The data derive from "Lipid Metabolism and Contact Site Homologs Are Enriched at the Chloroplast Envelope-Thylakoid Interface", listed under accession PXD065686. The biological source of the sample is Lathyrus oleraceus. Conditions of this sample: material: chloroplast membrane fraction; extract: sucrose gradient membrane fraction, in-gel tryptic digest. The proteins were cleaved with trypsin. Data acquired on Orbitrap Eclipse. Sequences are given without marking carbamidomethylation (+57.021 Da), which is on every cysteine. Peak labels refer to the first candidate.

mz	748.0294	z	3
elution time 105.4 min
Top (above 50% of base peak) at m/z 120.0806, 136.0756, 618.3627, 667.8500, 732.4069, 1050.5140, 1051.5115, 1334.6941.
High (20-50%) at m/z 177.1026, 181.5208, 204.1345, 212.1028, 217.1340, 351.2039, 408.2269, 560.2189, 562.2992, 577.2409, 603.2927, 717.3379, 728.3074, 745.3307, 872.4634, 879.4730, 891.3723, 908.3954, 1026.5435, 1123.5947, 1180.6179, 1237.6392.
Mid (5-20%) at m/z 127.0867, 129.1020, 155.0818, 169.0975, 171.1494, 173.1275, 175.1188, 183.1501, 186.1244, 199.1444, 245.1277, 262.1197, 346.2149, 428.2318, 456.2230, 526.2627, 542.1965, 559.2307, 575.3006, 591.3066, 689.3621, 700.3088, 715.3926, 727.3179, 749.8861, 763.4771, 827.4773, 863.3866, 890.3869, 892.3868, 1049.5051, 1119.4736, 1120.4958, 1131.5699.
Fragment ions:
204.13,y2+
351.20,y3+
408.23,y4+
618.36,y6+
732.41,y7+
879.47,y8+
1026.54,y9+
1123.59,y10+
562.30,y10++
1180.62,y11+
1237.64,y12+
1334.69,y13+
667.85,y13++
262.12,b3+
577.24,b7+
745.33,b9+
908.40,b10+
129.10,y1-H2O+
186.12,y2-H2O+
559.23,b7-H2O+
727.32,b9-H2O+
728.31,b9-NH3+
890.39,b10-H2O+
891.37,b10-NH3+
177.10,a2+
717.34,a9+
127.09,int(PG-CO)
155.08,int(PG)
169.10,int(PA)
212.10,int(NP)
217.13,int(PF-CO)
245.13,int(PF)
456.22,int(PGGPF)
603.29,int(PFFNP)
120.08,F immonium
136.08,Y immonium
Peptide: GFGGSGNPAYPGGPFFNPLGFGK - 99%
Molecular formula: C107H144N26O28
Theoretical neutral mass: 2241.0643 Da
Precursor error: +0.9 ppm
Intensity explained: 70%
Bond coverage: 14 of 22
Neutral mass: 2241.066 Da